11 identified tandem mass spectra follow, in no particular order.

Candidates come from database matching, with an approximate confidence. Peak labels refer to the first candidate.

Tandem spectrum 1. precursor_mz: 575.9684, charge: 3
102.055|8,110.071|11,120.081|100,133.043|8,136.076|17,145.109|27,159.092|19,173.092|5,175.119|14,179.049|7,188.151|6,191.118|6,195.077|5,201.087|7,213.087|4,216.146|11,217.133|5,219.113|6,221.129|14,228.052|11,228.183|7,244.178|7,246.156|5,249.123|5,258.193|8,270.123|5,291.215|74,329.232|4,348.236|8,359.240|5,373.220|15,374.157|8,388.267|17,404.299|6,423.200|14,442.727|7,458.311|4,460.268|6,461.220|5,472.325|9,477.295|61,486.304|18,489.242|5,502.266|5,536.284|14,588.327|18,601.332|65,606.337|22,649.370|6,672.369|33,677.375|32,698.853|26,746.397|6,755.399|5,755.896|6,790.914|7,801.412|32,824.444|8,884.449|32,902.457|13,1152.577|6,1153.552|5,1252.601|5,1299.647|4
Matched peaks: 291.215 -> y1 +K[iTRAQ4plex], 477.295 -> y2 +W, 606.337 -> y3 +E, 677.375 -> y4 +A, 824.444 -> y5 +F, 244.178 -> b1 +[iTRAQ4plex]-V, 373.220 -> b2 +E, 486.304 -> b3 +L, 601.332 -> b4 +D, 672.369 -> b5 +A, 801.412 -> b6 +E, 902.457 -> b7 +T, 460.268 -> y2-NH3, 588.327 -> y3-H2O, 884.449 -> b7-H2O, 458.311 -> a3, 173.092 -> int AE-CO, 191.118 -> int FA-CO, 201.087 -> int AE, 219.113 -> int FA, 221.129 -> int TF-CO, 249.123 -> int TF, 102.055 -> imm E, 120.081 -> imm F, 159.092 -> imm W, 145.109 -> intact tag
Possible sequences:
#1 [iTRAQ4plex]-VELDAETFAEWK[iTRAQ4plex] (very strong, 99%)
Chemical formula: C74[13C]6H120N16[15N]2O24; Bonds covered: 11 of 11; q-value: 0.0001; From protein: Alpha-N-acetylgalactosaminidase (Naga, Q9QWR8)

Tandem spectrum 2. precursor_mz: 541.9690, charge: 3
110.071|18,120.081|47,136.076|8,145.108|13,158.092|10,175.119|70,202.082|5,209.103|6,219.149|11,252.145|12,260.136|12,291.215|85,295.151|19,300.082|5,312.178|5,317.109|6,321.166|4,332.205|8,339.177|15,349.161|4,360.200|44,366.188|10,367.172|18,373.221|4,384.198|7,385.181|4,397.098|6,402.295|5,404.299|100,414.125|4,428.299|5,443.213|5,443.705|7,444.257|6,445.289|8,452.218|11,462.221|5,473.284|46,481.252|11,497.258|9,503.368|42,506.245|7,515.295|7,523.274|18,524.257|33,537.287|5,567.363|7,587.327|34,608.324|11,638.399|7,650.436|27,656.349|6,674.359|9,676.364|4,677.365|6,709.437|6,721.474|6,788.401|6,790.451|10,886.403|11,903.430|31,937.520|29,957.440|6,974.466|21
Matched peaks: 291.215 -> y1 +K[iTRAQ4plex], 404.299 -> y2 +L, 503.368 -> y3 +V, 650.436 -> y4 +F, 721.474 -> y5 +A, 360.200 -> b3 +[iTRAQ4plex]-SGA, 473.284 -> b4 +L, 587.327 -> b5 +N, 674.359 -> b6 +S, 788.401 -> b7 +N, 903.430 -> b8 +D, 974.466 -> b9 +A, 656.349 -> b6-H2O, 886.403 -> b8-NH3, 957.440 -> b9-NH3, 332.205 -> a3, 445.289 -> a4, 202.082 -> int NS, 317.109 -> int SND, 120.081 -> imm F, 145.108 -> intact tag
Possible sequences:
#1 [iTRAQ4plex]-SGALNSNDAFVLK[iTRAQ4plex] (very strong, 99%)
Chemical formula: C66[13C]6H118N18[15N]2O22; Bonds covered: 10 of 12; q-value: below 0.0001; From protein: Gelsolin (Gsn, P13020)

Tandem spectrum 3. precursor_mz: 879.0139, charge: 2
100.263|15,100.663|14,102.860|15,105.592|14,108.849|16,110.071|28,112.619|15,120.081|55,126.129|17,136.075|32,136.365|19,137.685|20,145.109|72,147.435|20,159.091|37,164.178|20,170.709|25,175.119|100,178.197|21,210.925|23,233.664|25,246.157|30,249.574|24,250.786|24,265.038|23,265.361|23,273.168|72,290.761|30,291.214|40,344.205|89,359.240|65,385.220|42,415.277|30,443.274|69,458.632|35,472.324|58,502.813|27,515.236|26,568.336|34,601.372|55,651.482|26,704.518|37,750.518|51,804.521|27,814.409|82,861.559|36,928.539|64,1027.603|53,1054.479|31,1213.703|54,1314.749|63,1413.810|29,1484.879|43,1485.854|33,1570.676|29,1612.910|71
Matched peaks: 175.119 -> y1 +R, 928.539 -> y8, 1027.603 -> y9 +V, 1213.703 -> y11 +SV, 1314.749 -> y12 +T, 1413.810 -> y13 +V, 273.168 -> b1 +[iTRAQ4plex]-Q, 344.205 -> b2 +A, 443.274 -> b3 +V, 385.220 -> y3-NH3, 415.277 -> a3, 159.091 -> imm W, 145.109 -> intact tag
Possible sequences:
#1 [iTRAQ4plex]-QAVTSVVGGWLLNLR (very strong, 99%)
Chemical formula: C77[13C]3H133N22[15N]O21; Bonds covered: 7 of 14; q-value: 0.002; From protein: Dynein axonemal assembly factor 5 (Dnaaf5, B9EJR8)

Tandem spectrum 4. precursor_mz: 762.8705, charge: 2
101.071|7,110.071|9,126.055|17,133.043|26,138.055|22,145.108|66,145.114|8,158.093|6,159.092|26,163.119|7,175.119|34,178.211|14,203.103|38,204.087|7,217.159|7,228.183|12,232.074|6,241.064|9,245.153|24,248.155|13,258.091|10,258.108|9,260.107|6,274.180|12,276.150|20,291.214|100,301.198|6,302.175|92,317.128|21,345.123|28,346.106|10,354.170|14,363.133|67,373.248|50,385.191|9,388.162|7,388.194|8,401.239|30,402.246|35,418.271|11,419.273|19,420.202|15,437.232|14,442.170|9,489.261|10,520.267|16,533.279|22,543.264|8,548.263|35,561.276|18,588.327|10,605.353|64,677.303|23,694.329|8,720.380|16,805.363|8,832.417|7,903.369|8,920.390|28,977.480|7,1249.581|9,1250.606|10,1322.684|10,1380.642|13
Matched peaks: 291.214 -> y1 +K[iTRAQ4plex], 419.273 -> y2 +Q, 605.353 -> y3 +W, 720.380 -> y4 +D, 977.480 -> y6 +EQ, 1249.581 -> y9 +SGQ, 276.150 -> b1 +[iTRAQ4plex]-M, 420.202 -> b3 +SG, 548.263 -> b4 +Q, 677.303 -> b5 +E, 805.363 -> b6 +Q, 920.390 -> b7 +D, 402.246 -> y2-NH3, 588.327 -> y3-NH3, 903.369 -> b7-NH3, 248.155 -> a1, 520.267 -> a4, 101.071 -> imm Q, 159.092 -> imm W, 145.108 -> intact tag
Possible sequences:
#1 [iTRAQ4plex]-MSGQEQDWQK[iTRAQ4plex] (very strong, 99%)
Chemical formula: C59[13C]6H101N17[15N]2O21S; Bonds covered: 8 of 9; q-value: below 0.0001; From protein: Glutamine-rich protein 2 (Qrich2, Q3V2A7)

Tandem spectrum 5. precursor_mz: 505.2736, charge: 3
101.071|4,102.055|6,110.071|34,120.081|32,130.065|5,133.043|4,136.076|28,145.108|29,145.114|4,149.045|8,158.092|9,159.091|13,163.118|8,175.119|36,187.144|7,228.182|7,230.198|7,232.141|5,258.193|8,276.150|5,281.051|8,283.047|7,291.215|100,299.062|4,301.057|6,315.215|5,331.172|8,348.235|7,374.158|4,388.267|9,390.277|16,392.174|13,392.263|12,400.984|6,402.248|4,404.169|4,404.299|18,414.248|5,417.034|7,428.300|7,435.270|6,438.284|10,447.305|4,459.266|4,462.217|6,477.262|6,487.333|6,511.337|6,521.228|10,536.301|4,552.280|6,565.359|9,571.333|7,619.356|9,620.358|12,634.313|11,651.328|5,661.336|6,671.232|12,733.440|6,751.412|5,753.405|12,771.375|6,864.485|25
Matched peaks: 175.119 -> y1 +R, 521.228 -> y3 +C[Carbamidomethyl]W, 634.313 -> y4 +L, 771.375 -> y5 +H, 315.215 -> b2 +[iTRAQ4plex]-AV, 428.300 -> b3 +L, 158.092 -> y1-NH3, 511.337 -> b4-H2O, 110.071 -> imm H, 133.043 -> imm C(cam), 159.091 -> imm W, 145.108 -> intact tag
Possible sequences:
#1 [iTRAQ4plex]-AVLTVDHLC[Carbamidomethyl]WR (very strong, 99%)
Chemical formula: C65[13C]3H108N19[15N]O17S; Bonds covered: 6 of 10; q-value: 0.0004; From protein: Bridge-like lipid transfer protein family member 2 (Bltp2, Q5SYL3)

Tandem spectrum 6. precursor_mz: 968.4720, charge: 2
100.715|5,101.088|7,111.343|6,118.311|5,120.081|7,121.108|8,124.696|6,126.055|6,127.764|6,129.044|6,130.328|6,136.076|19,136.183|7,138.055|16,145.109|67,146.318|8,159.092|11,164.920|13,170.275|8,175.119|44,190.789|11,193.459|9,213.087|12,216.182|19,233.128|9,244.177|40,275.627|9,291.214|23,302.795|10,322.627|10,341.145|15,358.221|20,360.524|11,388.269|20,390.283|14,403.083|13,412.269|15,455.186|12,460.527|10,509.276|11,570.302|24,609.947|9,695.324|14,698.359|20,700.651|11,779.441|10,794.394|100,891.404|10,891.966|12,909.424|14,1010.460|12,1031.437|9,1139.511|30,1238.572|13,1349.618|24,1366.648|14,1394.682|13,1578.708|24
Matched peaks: 175.119 -> y1 +R, 695.324 -> y5, 794.394 -> y6 +V, 909.424 -> y7 +D, 1010.460 -> y8 +T, 1139.511 -> y9 +E, 1238.572 -> y10 +V, 1366.648 -> y11 +Q, 1578.708 -> y13 +PD, 244.177 -> b1 +[iTRAQ4plex]-V, 358.221 -> b2 +N, 570.302 -> b4 +PD, 698.359 -> b5 +Q, 891.404 -> y7-H2O, 1349.618 -> y11-NH3, 1394.682 -> b12-H2O, 216.182 -> a1, 213.087 -> int PD, 341.145 -> int PDQ, 455.186 -> int NPDQ, 136.076 -> imm Y, 159.092 -> imm W, 145.109 -> intact tag
Possible sequences:
#1 [iTRAQ4plex]-VNPDQVETDVGNYWR (very strong, 99%)
Chemical formula: C82[13C]3H126N23[15N]O28; Bonds covered: 10 of 14; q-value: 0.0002; From protein: Dynein axonemal heavy chain 7 (Dnah7c, A0A087WR13)

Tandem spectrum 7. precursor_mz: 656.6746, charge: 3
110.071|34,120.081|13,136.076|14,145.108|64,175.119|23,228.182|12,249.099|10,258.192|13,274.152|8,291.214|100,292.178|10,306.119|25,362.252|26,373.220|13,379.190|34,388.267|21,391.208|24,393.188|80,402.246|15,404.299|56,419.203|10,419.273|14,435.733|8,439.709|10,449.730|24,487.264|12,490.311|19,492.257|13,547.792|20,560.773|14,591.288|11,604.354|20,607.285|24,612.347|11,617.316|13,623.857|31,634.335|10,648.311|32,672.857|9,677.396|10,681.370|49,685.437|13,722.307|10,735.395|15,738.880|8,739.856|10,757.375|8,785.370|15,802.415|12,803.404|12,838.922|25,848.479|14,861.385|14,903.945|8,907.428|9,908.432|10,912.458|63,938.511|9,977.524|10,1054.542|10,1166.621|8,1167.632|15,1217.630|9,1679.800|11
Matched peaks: 291.214 -> y1 +K[iTRAQ4plex], 419.273 -> y2 +Q, 490.311 -> y3 +A, 604.354 -> y4 +N, 735.395 -> y5 +M, 848.479 -> y6 +L, 977.524 -> y7 +E, 623.857 -> y9++ +RI, 681.370 -> y10++ +D, 738.880 -> y11++ +D, 803.404 -> y12++ +E, 838.922 -> y13++ +A, 292.178 -> b1 +[iTRAQ4plex]-F, 492.257 -> b3 +AE, 607.285 -> b4 +D, 722.307 -> b5 +D, 439.709 -> b6++ +R, 560.773 -> b8++ +IE, 617.316 -> b9++ +L, 739.856 -> b11++ +MN, 402.246 -> y2-NH3, 672.857 -> y10-NH3++, 861.385 -> b6-NH3, 120.081 -> imm F, 145.108 -> intact tag
Possible sequences:
#1 [iTRAQ4plex]-FAEDDRIELMNAQK[iTRAQ4plex] (very strong, 99%)
Chemical formula: C79[13C]6H138N22[15N]2O27S; Bonds covered: 13 of 13; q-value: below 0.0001; From protein: Meiosis-specific nuclear structural protein 1 (Mns1, Q61884)

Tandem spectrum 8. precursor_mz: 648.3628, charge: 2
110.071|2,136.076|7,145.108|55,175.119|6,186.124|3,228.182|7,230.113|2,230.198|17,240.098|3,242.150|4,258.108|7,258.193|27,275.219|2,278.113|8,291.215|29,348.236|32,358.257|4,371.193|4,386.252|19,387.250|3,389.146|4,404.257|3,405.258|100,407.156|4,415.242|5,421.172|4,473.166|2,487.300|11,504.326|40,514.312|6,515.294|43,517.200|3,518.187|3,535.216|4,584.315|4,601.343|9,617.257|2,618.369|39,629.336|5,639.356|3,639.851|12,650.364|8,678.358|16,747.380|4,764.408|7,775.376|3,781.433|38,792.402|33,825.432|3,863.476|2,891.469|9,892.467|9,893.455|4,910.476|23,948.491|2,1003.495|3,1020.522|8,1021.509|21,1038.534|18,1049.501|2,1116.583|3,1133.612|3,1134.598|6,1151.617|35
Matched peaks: 291.215 -> y1 +K[iTRAQ4plex], 348.236 -> y2 +G, 405.258 -> y3 +G, 504.326 -> y4 +V, 618.369 -> y5 +N, 781.433 -> y6 +Y, 910.476 -> y7 +E, 1038.534 -> y8 +Q, 258.193 -> b1 +[iTRAQ4plex]-L, 386.252 -> b2 +Q, 515.294 -> b3 +E, 678.358 -> b4 +Y, 792.402 -> b5 +N, 891.469 -> b6 +V, 948.491 -> b7 +G, 387.250 -> y3-H2O, 601.343 -> y5-NH3, 764.408 -> y6-NH3, 892.467 -> y7-H2O, 893.455 -> y7-NH3, 1020.522 -> y8-H2O, 1021.509 -> y8-NH3, 775.376 -> b5-NH3, 230.198 -> a1, 358.257 -> a2, 487.300 -> a3, 650.364 -> a4, 863.476 -> a6, 639.356 -> precursor-H2O++, 639.851 -> precursor-NH3++, 230.113 -> int QE-CO, 240.098 -> int QE-H2O, 258.108 -> int QE, 278.113 -> int YN, 389.146 -> int EYN-H2O, 407.156 -> int EYN, 421.172 -> int QEY, 535.216 -> int QEYN, 136.076 -> imm Y, 145.108 -> intact tag
Possible sequences:
#1 [iTRAQ4plex]-LQEYNVGGK[iTRAQ4plex] (very strong, 99%)
Chemical formula: C52[13C]6H94N14[15N]2O17; Bonds covered: 8 of 8; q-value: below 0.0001; From protein: Large proline-rich protein BAG6 (Bag6, Q9Z1R2)

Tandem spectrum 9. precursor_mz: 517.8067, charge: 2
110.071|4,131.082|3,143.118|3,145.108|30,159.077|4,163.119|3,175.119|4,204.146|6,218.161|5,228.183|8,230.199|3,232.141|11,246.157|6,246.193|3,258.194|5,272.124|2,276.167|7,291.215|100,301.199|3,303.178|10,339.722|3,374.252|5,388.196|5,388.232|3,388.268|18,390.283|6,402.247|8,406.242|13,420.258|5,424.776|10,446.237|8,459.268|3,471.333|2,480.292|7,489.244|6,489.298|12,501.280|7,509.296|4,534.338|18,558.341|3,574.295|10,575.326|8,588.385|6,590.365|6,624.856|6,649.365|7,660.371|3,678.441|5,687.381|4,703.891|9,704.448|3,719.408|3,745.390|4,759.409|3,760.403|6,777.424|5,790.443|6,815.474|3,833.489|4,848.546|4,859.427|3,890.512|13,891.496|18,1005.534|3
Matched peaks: 291.215 -> y1 +K[iTRAQ4plex], 390.283 -> y2 +V, 534.338 -> y4 +GS, 649.365 -> y5 +D, 777.424 -> y6 +Q, 258.194 -> b1 +[iTRAQ4plex]-L, 501.280 -> b3 +QD, 759.409 -> y6-H2O, 760.403 -> y6-NH3, 230.199 -> a1, 509.296 -> precursor-NH3++, 145.108 -> intact tag
Possible sequences:
#1 [iTRAQ4plex]-LQDGSVK[iTRAQ4plex] (strong, 95%)
Chemical formula: C39[13C]6H79N11[15N]2O14; Bonds covered: 5 of 6; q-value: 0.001; From protein: Protein-L-isoaspartate(D-aspartate) O-methyltransferase (Pcmt1, P23506)

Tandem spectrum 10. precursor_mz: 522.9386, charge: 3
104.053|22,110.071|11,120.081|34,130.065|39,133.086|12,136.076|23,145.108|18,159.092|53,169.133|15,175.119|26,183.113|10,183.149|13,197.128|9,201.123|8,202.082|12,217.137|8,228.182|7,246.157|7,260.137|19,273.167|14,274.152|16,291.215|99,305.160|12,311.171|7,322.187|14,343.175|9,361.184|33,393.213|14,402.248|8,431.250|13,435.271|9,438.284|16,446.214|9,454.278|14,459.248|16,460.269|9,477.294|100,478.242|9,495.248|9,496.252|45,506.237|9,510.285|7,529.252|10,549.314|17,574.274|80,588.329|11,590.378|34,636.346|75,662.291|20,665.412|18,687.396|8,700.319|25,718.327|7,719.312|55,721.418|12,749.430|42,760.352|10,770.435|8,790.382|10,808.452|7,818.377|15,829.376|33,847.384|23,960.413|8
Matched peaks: 175.119 -> y1 +R, 322.187 -> y2 +F, 435.271 -> y3 +I, 549.314 -> y4 +N, 636.346 -> y5 +S, 749.430 -> y6 +L, 260.137 -> b1 +[iTRAQ4plex]-D, 446.214 -> b2 +W, 662.291 -> b4 +TD, 719.312 -> b5 +G, 818.377 -> b6 +V, 305.160 -> y2-NH3, 529.252 -> b3-H2O, 790.382 -> a6, 120.081 -> imm F, 159.092 -> imm W, 145.108 -> intact tag
Possible sequences:
#1 [iTRAQ4plex]-DWTDGVLSNIFR (very strong, 99%)
Chemical formula: C68[13C]3H107N18[15N]O21; Bonds covered: 10 of 11; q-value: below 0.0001; From protein: Dynein, axonemal, heavy chain 10 (Dnah10, D3YYQ8)

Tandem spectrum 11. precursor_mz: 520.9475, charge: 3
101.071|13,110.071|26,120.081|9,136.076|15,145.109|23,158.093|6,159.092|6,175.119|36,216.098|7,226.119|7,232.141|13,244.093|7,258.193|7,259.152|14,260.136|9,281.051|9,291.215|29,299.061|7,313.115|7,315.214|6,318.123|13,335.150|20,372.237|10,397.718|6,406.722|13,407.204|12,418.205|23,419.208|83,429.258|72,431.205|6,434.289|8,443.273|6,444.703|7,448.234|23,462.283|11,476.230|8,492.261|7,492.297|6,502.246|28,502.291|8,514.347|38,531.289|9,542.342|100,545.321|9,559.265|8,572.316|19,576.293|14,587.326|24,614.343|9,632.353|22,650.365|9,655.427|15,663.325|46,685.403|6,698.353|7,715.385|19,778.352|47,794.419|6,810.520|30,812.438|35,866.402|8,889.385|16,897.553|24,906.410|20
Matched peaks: 175.119 -> y1 +R, 335.150 -> y2 +C[Carbamidomethyl], 448.234 -> y3 +I, 576.293 -> y4 +Q, 663.325 -> y5 +S, 778.352 -> y6 +D, 906.410 -> y7 +Q, 259.152 -> b1 +[iTRAQ4plex]-N, 372.237 -> b2 +L, 429.258 -> b3 +G, 542.342 -> b4 +L, 655.427 -> b5 +I, 158.093 -> y1-NH3, 318.123 -> y2-NH3, 431.205 -> y3-NH3, 559.265 -> y4-NH3, 889.385 -> y7-NH3, 444.703 -> y7-H2O++, 514.347 -> a4, 216.098 -> int SQ, 244.093 -> int QD, 101.071 -> imm Q, 145.109 -> intact tag
Possible sequences:
#1 [iTRAQ4plex]-NLGLIQDSQIC[Carbamidomethyl]R (very strong, 99%)
Chemical formula: C62[13C]3H113N20[15N]O21S; Bonds covered: 11 of 11; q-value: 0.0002; From protein: SPEM family member 3 (Spem3, A0A1B0GT45)

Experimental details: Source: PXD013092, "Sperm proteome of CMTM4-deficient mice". The sample was sourced from Mus musculus. Recorded for this sample: material: sperm; itraq mix: Cmtm4 knockout and wild type. The proteins had been digested by trypsin. MS used: Q Exactive.